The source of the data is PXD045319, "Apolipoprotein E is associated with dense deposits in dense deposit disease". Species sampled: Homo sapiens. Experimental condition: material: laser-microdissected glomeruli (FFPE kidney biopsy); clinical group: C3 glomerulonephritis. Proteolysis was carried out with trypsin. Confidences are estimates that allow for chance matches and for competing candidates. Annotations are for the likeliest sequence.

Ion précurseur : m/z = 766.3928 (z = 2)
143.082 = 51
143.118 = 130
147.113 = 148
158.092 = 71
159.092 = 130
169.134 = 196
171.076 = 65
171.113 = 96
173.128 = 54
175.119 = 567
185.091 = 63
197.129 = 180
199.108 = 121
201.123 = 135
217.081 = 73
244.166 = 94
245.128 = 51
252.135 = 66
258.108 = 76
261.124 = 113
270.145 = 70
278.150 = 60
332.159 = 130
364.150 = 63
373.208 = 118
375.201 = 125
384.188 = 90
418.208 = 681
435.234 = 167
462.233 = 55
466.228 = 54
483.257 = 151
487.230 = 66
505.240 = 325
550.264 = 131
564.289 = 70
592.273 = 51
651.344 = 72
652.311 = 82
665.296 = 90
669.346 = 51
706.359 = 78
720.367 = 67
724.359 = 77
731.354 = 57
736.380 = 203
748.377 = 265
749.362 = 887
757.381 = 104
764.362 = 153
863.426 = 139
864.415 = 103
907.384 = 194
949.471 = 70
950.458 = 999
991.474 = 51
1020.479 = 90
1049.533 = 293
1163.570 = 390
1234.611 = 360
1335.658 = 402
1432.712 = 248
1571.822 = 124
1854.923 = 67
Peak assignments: none made
Best match: unassigned
Precursor neutral mass: 1530.771 Da